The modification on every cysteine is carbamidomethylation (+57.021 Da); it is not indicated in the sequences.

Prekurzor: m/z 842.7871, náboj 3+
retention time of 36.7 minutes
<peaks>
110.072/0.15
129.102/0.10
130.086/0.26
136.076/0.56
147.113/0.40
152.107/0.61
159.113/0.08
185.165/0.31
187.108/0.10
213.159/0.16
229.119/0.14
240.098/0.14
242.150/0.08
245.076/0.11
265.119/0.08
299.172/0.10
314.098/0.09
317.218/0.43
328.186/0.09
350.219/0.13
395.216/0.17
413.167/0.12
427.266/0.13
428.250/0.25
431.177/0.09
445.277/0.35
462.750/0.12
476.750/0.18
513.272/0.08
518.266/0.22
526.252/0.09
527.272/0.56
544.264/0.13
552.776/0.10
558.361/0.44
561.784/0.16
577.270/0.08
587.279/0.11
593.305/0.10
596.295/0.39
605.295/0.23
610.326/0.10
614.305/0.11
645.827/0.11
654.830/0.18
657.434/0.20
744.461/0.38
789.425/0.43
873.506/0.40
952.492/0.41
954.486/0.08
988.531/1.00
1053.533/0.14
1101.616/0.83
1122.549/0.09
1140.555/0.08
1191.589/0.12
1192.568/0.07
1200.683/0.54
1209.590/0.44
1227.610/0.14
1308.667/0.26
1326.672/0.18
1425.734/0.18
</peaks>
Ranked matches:
1. IVHGGEK[Crotonyl]YTSSVVIDESVIQGIK | 0.99
Modifications: crotonylation on K7
Precursor mass error: +0.7 ppm
Matched intensity: 82%
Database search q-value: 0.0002
Protein's organism: Escherichia coli
Neutral mass: 2525.339 Da
Order not shown by the fragments: I1-V2, G4-E6, G21-I22
What each peak is: 110.072 imm(H) | 129.102 y1-H2O | 130.086 y1-NH3 | 136.076 imm(Y) | 147.113 y1 | 159.113 y3 2+ | 185.165 a2 | 187.108 internal SV | 213.159 b2 | 229.119 internal ID | 242.150 internal IQ | 245.076 internal DE | 265.119 internal YT | 299.172 internal IQG | 317.218 y3 | 328.186 internal VID | 350.219 b3 | 395.216 b7 2+ | 427.266 y4-H2O | 428.250 y4-NH3 | 431.177 internal DESV | 445.277 y4 | 476.750 b8 2+ | 518.266 b9-H2O 2+ | 527.272 b9 2+ | 558.361 y5 | 561.784 b10-H2O 2+ | 593.305 b6 | 605.295 b11-H2O 2+ | 614.305 b11 2+ | 654.830 b12-H2O 2+ | 657.434 y6 | 744.461 y7 | 789.425 b7 | 873.506 y8 | 952.492 b8 | 988.531 y9 | 1053.533 b9 | 1101.616 y10 | 1122.549 b10-H2O | 1200.683 y11 | 1209.590 b11-H2O | 1227.610 b11 | 1308.667 b12-H2O | 1326.672 b12 | 1425.734 b13

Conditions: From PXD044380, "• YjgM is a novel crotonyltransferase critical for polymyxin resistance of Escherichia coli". Species: Escherichia coli. Experimental condition: material: whole-cell protein; genotype: wild type; extract: crotonyl-lysine peptide enrichment. The digestion used trypsin. The measurements used Q Exactive as the mass spectrometer and HCD for fragmentation.